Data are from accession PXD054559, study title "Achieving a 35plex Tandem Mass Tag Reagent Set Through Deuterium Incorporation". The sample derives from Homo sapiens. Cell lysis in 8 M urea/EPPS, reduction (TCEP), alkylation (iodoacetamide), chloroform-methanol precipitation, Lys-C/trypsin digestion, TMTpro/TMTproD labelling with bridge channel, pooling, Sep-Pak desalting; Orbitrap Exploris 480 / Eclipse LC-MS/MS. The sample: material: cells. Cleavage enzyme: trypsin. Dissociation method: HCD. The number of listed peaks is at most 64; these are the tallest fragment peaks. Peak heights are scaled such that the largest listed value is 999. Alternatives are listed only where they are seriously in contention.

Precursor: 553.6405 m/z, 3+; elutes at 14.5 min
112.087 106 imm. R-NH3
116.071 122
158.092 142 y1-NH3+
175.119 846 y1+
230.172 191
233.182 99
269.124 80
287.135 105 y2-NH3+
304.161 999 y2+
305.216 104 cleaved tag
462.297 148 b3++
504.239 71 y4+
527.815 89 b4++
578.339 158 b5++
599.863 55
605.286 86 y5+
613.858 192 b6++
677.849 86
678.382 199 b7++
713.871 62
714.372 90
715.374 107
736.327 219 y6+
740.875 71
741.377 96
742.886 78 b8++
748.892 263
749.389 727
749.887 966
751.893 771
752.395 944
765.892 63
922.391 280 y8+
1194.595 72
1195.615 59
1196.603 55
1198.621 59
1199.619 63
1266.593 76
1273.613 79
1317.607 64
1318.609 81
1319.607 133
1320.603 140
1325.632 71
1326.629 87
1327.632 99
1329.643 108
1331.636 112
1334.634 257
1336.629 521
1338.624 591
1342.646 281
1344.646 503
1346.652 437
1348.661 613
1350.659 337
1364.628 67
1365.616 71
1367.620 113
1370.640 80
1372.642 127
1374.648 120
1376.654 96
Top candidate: [TMTpro]-K[TMTpro]GEMTAEER (confidence 0.99)
PTMs: a TMTpro tag on the N-terminus and a TMTpro tag on K1; Elemental formula: C57[13C]14H121N15[15N]4O23S; Monoisotopic mass: 1657.8955 Da; Backbone bonds with an ion: 7 of 8; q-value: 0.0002; From protein: Probable ATP-dependent RNA helicase DDX27 (DDX27, Q96GQ7); Residues: 660-668; Taxon: Homo sapiens; Neutral mass: 1657.900 Da